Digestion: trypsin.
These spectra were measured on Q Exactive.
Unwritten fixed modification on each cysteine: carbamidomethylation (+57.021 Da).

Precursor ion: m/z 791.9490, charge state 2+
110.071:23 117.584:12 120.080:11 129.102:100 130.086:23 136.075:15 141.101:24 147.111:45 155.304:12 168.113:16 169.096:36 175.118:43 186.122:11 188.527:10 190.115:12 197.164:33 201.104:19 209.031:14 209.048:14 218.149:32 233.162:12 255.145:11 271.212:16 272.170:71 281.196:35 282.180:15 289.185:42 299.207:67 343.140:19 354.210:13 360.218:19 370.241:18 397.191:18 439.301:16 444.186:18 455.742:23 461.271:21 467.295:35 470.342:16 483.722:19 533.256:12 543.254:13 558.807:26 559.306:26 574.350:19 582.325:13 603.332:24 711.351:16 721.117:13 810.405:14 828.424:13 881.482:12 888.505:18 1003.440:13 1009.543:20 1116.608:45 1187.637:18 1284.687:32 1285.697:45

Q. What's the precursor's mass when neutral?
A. Neutral mass: 1581.883 Da; formula: (m/z − 1.00728) × 2.

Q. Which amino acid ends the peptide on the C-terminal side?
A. Lysine (K)

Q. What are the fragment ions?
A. 147.11 (y1) | 218.15 (y2) | 289.19 (y3) | 360.22 (y4) | 461.27 (y5) | 574.35 (y6) | 888.51 (y9) | 1116.61 (y11) | 558.81 (y11++) | 1187.64 (y12) | 1284.69 (y13) | 186.12 (b2) | 299.21 (b3) | 467.30 (b5) | 455.74 (b9++) | 1009.54 (b10) | 129.10 (y1-H2O) | 130.09 (y1-NH3) | 168.11 (b2-H2O) | 169.10 (b2-NH3) | 281.20 (b3-H2O) | 282.18 (b3-NH3) | 603.33 (b12-H2O++) | 271.21 (a3) | 439.30 (a5) | 343.14 (int(PMN)) | 444.19 (int(PMNT)) | 543.25 (int(PMNTV)) | 559.31 (y11++ isotope) | 1285.70 (y13 isotope)

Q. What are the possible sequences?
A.
1) KGLPAPMNTVLTAAAK (prob. 0.99)

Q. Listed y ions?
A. y1, y2, y3, y4, y5, y6, y9, y11, y12 and y13.